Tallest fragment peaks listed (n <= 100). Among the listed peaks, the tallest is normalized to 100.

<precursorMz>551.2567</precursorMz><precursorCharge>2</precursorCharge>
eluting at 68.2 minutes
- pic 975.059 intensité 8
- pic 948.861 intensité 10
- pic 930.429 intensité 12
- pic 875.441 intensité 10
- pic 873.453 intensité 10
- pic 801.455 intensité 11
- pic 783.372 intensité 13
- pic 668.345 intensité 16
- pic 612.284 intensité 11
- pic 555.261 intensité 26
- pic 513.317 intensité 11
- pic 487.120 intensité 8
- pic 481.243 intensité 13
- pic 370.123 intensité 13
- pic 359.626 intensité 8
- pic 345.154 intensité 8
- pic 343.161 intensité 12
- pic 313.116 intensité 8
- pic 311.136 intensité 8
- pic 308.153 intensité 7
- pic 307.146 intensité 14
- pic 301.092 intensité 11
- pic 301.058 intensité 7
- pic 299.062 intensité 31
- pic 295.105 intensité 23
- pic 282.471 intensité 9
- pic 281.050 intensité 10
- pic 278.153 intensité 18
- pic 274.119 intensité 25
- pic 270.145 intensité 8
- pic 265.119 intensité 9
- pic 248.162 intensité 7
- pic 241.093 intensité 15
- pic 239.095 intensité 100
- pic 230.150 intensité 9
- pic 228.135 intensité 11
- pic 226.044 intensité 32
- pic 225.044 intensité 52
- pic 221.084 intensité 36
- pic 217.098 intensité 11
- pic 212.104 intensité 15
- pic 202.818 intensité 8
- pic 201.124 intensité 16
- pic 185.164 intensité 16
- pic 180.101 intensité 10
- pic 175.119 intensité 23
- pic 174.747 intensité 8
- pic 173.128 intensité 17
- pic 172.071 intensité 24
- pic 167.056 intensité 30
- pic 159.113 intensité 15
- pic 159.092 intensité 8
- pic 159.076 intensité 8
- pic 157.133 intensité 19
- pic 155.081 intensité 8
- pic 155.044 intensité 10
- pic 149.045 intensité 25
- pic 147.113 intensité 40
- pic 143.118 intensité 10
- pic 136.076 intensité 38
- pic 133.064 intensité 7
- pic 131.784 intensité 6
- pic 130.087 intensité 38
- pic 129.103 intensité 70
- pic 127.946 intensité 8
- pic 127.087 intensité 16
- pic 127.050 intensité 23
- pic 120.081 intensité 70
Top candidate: GNFDLNYMK, 0.99
Modifications: none
Formula: C49H72N12O15S
Mass error: +2.5 ppm
Bonds covered: 6 of 8
Neutral mass: 1100.499 Da
Order taken from the database: G1-N2, N6-Y7
Fragment matches: [(147.113, "y1 +K"), (278.153, "y2 +M"), (555.261, "y4 +NY"), (668.345, "y5 +L"), (783.372, "y6 +D"), (930.429, "y7 +F"), (172.071, "b2 +GN"), (129.103, "y1-H2O"), (130.087, "y1-NH3"), (155.044, "b2-NH3"), (343.161, "internal DLN"), (120.081, "imm. F"), (136.076, "imm. Y")]

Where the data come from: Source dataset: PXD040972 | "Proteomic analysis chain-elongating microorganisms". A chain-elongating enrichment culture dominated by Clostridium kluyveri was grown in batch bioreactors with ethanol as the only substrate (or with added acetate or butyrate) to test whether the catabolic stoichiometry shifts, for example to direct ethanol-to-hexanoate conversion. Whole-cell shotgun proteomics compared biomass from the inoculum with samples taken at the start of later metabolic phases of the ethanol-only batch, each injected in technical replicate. Sample conditions: organism: Clostridium kluyveri-dominated enrichment culture; material: cell pellet; medium: mineral medium. Protein digestion was performed with trypsin. Run on Q Exactive, fragmented with HCD.